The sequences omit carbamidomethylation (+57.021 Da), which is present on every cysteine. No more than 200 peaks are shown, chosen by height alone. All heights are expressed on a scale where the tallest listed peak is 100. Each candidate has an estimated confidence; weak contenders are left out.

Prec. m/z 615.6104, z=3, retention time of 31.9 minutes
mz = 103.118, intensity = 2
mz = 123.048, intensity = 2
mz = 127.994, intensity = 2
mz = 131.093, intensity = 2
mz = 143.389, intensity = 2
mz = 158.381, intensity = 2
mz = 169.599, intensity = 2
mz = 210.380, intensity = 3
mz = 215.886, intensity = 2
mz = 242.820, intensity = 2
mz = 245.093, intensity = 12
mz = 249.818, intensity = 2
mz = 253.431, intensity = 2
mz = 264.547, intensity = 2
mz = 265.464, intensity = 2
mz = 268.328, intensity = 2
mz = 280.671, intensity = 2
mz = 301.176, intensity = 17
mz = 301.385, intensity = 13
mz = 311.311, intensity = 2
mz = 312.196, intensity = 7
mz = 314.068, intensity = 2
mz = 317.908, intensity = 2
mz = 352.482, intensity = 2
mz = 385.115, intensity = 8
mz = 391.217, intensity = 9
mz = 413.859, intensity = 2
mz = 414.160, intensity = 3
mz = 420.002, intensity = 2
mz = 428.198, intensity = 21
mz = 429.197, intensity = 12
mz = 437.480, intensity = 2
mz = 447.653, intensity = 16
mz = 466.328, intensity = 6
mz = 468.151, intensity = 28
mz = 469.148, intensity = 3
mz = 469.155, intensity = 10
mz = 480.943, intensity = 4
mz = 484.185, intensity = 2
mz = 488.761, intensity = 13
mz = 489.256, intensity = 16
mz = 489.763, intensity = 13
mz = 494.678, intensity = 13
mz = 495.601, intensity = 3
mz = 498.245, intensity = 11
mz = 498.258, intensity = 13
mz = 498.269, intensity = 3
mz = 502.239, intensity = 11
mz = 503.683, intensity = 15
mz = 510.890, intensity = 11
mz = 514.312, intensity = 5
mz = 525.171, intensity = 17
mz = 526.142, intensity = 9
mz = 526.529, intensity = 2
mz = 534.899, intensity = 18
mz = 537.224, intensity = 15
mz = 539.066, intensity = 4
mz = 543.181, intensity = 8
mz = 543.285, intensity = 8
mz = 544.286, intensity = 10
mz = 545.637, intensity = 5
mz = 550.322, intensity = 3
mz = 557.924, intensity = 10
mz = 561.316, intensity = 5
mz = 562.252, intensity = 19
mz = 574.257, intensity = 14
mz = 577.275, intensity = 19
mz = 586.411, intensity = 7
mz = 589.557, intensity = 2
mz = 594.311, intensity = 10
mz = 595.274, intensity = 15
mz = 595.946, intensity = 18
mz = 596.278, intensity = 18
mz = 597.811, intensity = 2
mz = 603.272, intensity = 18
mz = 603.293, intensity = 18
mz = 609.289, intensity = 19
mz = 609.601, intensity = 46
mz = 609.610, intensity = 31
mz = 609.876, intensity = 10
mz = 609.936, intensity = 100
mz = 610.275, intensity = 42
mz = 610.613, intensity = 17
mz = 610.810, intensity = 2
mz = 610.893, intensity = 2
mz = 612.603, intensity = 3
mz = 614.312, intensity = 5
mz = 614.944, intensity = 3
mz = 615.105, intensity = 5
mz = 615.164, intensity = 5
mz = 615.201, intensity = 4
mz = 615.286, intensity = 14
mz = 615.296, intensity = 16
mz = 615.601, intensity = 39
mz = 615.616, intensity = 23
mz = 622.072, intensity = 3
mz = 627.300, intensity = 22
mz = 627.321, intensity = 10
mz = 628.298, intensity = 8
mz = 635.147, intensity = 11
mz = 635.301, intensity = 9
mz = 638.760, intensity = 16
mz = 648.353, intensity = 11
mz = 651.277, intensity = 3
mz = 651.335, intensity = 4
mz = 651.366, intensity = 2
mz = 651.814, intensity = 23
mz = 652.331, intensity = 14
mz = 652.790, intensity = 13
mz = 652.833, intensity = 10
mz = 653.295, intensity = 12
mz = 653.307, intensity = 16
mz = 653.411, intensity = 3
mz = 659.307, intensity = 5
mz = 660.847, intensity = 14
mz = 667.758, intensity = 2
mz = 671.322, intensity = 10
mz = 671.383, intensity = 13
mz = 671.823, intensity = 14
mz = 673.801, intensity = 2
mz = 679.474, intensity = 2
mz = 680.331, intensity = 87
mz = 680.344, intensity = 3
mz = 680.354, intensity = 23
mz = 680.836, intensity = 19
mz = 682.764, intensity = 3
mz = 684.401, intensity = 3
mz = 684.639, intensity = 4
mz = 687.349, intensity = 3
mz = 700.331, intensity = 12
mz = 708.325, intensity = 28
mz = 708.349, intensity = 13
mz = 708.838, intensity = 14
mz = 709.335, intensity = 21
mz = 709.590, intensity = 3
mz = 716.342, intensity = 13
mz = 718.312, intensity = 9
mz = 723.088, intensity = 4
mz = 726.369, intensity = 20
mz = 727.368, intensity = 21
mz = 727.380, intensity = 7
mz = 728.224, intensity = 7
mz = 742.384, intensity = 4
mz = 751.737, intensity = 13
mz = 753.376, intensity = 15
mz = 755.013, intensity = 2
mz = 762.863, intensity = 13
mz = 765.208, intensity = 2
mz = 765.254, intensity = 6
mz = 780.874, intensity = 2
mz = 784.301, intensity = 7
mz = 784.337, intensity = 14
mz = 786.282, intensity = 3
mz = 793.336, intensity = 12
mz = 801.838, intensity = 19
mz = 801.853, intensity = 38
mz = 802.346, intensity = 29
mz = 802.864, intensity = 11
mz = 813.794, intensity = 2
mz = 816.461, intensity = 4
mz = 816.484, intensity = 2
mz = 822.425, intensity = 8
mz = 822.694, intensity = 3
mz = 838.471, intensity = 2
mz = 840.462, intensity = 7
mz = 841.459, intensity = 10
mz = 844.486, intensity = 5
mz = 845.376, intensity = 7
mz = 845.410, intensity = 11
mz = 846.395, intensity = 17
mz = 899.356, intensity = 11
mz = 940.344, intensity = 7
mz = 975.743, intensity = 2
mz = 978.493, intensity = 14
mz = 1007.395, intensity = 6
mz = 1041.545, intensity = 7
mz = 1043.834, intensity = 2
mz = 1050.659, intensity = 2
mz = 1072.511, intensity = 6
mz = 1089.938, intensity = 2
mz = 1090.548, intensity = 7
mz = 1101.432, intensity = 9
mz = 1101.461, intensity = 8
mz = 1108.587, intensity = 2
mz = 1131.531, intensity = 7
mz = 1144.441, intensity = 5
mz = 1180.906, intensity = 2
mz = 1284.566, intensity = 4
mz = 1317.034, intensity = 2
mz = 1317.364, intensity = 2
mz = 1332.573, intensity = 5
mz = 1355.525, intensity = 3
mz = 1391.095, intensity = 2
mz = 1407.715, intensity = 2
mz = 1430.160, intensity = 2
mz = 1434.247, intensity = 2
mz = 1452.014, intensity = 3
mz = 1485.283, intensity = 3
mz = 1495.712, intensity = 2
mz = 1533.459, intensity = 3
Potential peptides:
1. ELY(+79.97)GPDNHLVEWHR (99%)
Mods: phosphorylation on Y3
Molecular formula: C80H114N23O26P
Theoretical neutral mass: 1843.8043 Da
Precursor error: +2.7 ppm
Bonds covered: 10 of 13
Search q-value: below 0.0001
Organism: Homo sapiens
Neutral mass: 1843.809 Da
Peaks accounted for: [(498.258, "y3"), (627.300, "y4"), (726.369, "y5"), (488.761, "y7(2+)"), (1090.548, "y8"), (603.293, "y9(2+)"), (651.814, "y10(2+)"), (680.331, "y11(2+)"), (801.853, "y12(2+)"), (534.899, "y12(3+)"), (543.181, "b4"), (503.683, "b8(2+)"), (609.289, "y4-18"), (708.349, "y5-18"), (822.425, "y6-17"), (671.322, "y11-18(2+)"), (671.823, "y11-17(2+)"), (793.336, "y12-17(2+)"), (468.151, "b3-18"), (525.171, "b4-18"), (494.678, "b8-18(2+)"), (1101.432, "b9-18"), (609.601, "precursor-18(3+)"), (609.936, "precursor-17(3+)"), (577.275, "internal PDNHL"), (469.155, "b3-18+i"), (610.275, "precursor-17(3+)+i"), (610.613, "precursor-17(3+)+2i"), (628.298, "y4+i"), (680.836, "y11(2+)+i")]

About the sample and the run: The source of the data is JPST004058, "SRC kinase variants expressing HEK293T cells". Origin (species): Homo sapiens. Sample conditions: strain: HEK293T; material: cell lysate; extract: TiO2 phosphopeptide enrichment. Peptides were produced with trypsin as the protease.